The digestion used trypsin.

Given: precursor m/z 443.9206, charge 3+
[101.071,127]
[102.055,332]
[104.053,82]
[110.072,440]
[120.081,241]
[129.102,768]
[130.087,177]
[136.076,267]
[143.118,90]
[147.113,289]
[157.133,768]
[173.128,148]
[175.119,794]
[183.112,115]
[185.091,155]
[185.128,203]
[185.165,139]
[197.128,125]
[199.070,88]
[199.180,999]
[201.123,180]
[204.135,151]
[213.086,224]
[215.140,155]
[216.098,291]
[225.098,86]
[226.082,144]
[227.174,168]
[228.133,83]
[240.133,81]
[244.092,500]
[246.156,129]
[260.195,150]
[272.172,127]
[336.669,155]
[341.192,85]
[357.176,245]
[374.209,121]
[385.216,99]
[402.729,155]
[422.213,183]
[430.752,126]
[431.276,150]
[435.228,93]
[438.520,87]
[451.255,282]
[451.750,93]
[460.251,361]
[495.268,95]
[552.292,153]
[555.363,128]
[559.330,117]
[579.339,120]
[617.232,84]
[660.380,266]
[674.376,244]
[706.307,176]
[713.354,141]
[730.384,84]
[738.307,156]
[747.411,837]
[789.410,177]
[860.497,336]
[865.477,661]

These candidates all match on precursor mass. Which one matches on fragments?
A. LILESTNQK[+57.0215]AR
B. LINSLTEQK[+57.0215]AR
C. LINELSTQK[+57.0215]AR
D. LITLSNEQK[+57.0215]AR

C: LINELSTQK[+57.0215]AR. The matched b and y ions number 6 for A, 9 for B, 12 for C and 6 for D.

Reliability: very likely, 90%
Fragment assignments:
175.119 → y1
246.156 → y2
431.276 → y3
559.330 → y4
660.380 → y5
747.411 → y6
374.209 → y6^2
860.497 → y7
430.752 → y7^2
495.268 → y8^2
552.292 → y9^2
227.174 → b2
730.384 → y6-NH3
199.180 → a2
357.176 → internal INE
101.071 → immonium Q
102.055 → immonium E